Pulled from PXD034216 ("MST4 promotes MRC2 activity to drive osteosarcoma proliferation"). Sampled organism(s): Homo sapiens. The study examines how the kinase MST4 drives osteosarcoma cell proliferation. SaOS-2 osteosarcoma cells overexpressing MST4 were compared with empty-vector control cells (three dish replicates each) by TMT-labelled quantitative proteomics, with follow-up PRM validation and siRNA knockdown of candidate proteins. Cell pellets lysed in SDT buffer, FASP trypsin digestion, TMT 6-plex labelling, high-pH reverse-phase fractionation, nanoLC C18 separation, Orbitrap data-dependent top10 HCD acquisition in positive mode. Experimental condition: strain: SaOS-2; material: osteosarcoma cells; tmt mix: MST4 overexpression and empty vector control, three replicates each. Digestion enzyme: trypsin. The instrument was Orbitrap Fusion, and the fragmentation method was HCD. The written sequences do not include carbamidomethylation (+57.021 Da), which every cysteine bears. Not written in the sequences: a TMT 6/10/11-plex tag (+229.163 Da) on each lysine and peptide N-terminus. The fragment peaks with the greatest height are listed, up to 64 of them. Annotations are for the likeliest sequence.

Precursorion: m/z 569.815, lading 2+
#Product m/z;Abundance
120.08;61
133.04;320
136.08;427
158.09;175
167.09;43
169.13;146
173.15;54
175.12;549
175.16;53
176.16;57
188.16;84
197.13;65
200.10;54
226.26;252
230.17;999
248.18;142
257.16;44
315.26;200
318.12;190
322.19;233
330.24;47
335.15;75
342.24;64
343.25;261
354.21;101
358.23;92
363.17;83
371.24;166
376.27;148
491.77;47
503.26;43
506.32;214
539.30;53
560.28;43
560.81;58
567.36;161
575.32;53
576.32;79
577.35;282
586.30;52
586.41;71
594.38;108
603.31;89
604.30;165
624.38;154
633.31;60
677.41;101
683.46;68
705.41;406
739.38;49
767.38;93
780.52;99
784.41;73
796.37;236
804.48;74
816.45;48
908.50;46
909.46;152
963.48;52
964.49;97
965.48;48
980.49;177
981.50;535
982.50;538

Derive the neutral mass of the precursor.
1137.615 Da = 2 × (m/z − 1.00728).

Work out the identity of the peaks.
175.12 y1 +R, 335.15 y2 +C, 633.31 y5 +AQV, 796.37 y6 +Y, 343.25 b1 +L, 506.32 b2 +Y, 577.35 b3 +A, 705.41 b4 +Q, 804.48 b5 +V, 158.09 y1-17, 318.12 y2-17, 315.26 a1, 677.41 a4, 560.81 precursor-18^2, 363.17 internal YAQ, 133.04 Imm-C(cam), 136.08 Imm-Y, 230.17 whole tag

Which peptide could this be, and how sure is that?
#1 LYAQVCR	near certain, 98%

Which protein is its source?
Mediator of RNA polymerase II transcription subunit 13 (MED13, Q9UHV7), residues 1451 to 1457; number of other genes with the same peptide: 1.